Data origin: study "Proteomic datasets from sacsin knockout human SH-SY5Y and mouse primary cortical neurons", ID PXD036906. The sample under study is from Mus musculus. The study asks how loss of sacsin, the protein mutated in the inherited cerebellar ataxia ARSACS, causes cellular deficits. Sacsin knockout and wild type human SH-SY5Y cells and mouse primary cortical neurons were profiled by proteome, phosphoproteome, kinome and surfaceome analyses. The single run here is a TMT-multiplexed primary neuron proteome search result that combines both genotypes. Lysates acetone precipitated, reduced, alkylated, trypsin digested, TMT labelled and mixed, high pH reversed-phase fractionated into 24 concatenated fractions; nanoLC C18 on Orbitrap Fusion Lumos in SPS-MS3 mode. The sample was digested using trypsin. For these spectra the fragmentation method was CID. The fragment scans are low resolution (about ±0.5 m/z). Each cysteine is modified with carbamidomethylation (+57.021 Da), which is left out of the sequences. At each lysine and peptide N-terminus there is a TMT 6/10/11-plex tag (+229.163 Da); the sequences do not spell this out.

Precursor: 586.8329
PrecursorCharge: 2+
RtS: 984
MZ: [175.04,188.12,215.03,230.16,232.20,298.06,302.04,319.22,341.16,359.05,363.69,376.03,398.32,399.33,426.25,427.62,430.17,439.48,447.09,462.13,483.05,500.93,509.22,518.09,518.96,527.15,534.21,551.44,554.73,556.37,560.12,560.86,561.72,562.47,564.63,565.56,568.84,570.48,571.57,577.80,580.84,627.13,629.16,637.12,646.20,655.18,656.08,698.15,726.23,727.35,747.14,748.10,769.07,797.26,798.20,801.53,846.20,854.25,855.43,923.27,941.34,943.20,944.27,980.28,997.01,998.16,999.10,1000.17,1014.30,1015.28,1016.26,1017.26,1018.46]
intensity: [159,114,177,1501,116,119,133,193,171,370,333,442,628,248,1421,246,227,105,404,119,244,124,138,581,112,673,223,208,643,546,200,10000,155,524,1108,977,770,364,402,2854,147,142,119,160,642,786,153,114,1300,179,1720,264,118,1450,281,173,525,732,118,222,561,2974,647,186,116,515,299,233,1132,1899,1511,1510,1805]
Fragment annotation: y4-NH3 = 359.05, y4 = 376.03, b2 = 426.25, y5 = 447.09, y6 = 518.09, y6 M+1 = 518.96, b3 = 527.15, parent-H2O²⁺ = 577.80, y7 = 646.20, b4 = 655.18, b4 M+1 = 656.08, b5 = 726.23, b5 M+1 = 727.35, y8 = 747.14, y8 M+1 = 748.10, b6 = 797.26, b6 M+1 = 798.20, y9 = 846.20, b7 = 854.25, b7 M+1 = 855.43, b8-H2O = 923.27, b8 = 941.34
Top hit: PVTQAAGSGR
Est. probability: 0.99
Modifications: only the fixed ones
Chemical formula: C46[13C]4H86N15[15N]O16
Monoisotopic mass: 1171.6512 Da
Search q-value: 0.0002
Measured neutral mass: 1171.651 Da